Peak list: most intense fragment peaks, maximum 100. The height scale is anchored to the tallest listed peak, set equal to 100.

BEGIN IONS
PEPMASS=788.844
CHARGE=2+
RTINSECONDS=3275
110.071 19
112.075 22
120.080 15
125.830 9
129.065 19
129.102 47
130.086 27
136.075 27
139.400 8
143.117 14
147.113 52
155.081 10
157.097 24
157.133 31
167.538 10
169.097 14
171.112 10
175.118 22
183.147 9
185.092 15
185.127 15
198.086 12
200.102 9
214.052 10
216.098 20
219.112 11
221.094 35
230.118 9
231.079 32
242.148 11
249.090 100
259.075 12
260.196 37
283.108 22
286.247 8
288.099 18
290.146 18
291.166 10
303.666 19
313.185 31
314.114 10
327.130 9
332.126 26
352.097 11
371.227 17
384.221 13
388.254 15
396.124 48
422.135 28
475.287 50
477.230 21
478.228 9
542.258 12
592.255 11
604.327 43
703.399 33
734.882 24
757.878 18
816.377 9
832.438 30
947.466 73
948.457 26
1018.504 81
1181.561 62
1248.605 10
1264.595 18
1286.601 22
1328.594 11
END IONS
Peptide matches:
- M[Oxidation]TM[Oxidation]YADEVESQLK, probability 99%
Molecular formula: C65H105N15O26S2
Explained intensity: 58%
Source protein: Nuclear cap-binding protein subunit 3 (NCBP3, Q53F19)
Protein's organism: Homo sapiens
Precursor neutral mass: 1575.673 Da
Annotated peaks:
- y1-H2O, 129.102
- y1-NH3, 130.086
- immonium Y, 136.075
- y1, 147.113
- b2-CH4SO, 185.092
- int(SQ-H2O), 198.086
- int(SQ), 216.098
- a2, 221.094
- b2-H2O, 231.079
- int(QL), 242.148
- b2, 249.090
- y2, 260.196
- b3-CH4SO, 332.126
- y3-NH3, 371.227
- y3, 388.254
- b3, 396.124
- y4, 475.287
- y5, 604.327
- y6, 703.399
- y7, 832.438
- y8, 947.466
- y9, 1018.504
- y10, 1181.561
- y11-CH4SO, 1264.595
- y11, 1328.594

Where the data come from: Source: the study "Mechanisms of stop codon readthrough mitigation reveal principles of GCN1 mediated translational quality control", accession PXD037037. Species listed for the study: Caenorhabditis elegans and Homo sapiens. The protease here was trypsin. The spectra come from Q Exactive HF, and fragmentation was by HCD.